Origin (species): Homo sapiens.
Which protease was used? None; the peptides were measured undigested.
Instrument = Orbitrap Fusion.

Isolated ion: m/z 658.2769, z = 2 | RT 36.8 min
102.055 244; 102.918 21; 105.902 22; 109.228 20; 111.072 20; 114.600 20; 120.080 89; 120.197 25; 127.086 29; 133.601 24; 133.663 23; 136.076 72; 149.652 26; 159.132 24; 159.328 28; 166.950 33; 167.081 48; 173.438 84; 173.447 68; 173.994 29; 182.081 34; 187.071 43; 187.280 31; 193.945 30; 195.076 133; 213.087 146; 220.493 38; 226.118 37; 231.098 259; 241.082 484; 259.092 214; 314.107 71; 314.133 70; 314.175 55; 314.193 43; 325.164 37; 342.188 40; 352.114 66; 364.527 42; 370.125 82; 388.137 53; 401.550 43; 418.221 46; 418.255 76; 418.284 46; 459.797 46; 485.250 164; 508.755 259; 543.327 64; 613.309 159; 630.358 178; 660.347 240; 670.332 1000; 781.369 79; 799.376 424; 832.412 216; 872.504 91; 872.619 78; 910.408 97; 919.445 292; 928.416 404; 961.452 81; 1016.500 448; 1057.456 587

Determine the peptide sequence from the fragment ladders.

At charge 2+, a precursor m/z of 658.2769 gives a neutral mass of 1314.539 Da.

y series from the C-terminal end, starting value H2O + H+ (19.018):
y1 182.081: +163.063 = Y
y3 485.250: +303.169 = a gap (could be F + R, in either order)
y4 613.309: +128.059 = Q
y5 670.332: +57.023 = G
y6 799.376: +129.044 = E
y7 928.416: +129.040 = E
y8 1057.456: +129.040 = E
What is left from the last y ion to MH+: 258.09 = a gap consistent with E + E

The b series is read from the N-terminus and starts from a proton (1.007):
b2 259.092: +258.085 = a gap consistent with E + E
b3 388.137: +129.045 = E

From these steps alone: [gap 258.085]EEEGQ[gap 303.169]Y.

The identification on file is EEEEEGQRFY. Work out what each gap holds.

Gap 258.085 -> EE (258.085)
Gap 303.169 -> RF (303.170)
The whole peptide comes to 1314.536 Da, against 1314.539 measured.

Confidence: confident
Fragment ions:
182.081,y1
485.250,y3
613.309,y4
670.332,y5
799.376,y6
928.416,y7
1057.456,y8
259.092,b2
388.137,b3
781.369,y6-18
910.408,y7-18
241.082,b2-18
370.125,b3-18
102.055,a1
231.098,a2
187.071,int. EG
342.188,int. GQR
120.080,F immonium
136.076,Y immonium